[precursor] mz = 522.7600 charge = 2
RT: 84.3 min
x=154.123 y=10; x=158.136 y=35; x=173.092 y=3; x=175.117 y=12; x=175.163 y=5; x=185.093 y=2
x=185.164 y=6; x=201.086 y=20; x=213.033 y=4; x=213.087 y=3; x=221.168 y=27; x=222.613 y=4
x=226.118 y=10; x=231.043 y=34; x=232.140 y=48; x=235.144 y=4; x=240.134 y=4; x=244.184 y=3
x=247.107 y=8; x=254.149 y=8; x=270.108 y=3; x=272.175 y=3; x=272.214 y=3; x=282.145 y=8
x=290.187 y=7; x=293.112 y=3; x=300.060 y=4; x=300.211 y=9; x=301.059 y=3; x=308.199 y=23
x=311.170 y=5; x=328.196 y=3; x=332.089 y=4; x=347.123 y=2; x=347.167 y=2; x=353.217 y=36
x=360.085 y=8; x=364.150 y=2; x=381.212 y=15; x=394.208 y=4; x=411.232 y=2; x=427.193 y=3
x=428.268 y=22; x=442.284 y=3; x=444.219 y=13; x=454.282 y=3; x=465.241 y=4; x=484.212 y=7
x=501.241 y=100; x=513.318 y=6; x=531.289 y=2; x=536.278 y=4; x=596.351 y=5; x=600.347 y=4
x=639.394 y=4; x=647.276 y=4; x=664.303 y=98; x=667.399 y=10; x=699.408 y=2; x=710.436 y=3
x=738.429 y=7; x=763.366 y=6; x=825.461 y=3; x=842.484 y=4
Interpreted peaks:
| m/z | ion |
|---|---|
| 175.117 | y1 +R |
| 232.140 | y2 +G |
| 347.167 | y3 +D |
| 444.219 | y4 +P |
| 501.241 | y5 +G |
| 664.303 | y6 +Y |
| 763.366 | y7 +V |
| 282.145 | b3 +(pyro)-QGL |
| 381.212 | b4 +V |
| 427.193 | y4-NH3 |
| 484.212 | y5-NH3 |
| 647.276 | y6-NH3 |
| 254.149 | a3 |
| 353.217 | a4 |
| 185.093 | internal-PD-CO |
| 213.087 | internal-PD |
| 270.108 | internal-GPD |
Leading candidate: (pyro)-QGLVYGPDGR (99%)
Modifications: cyclisation to pyroglutamate on the N-terminus | Elemental formula: C46H69N13O15 | Mass error: +1.8 ppm | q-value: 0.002 | Protein match: Aldehyde dehydrogenase domain-containing protein (CHLRE_12g501050v5, A0A2K3D385) | Protein positions: 147-156 | Neutral mass: 1043.505 Da | Order taken from the database: Q1-L3

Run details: Sample from Chlamydomonas reinhardtii. The proteins underwent trypsin digestion. Tandem mass spectra were obtained on Q Exactive HF.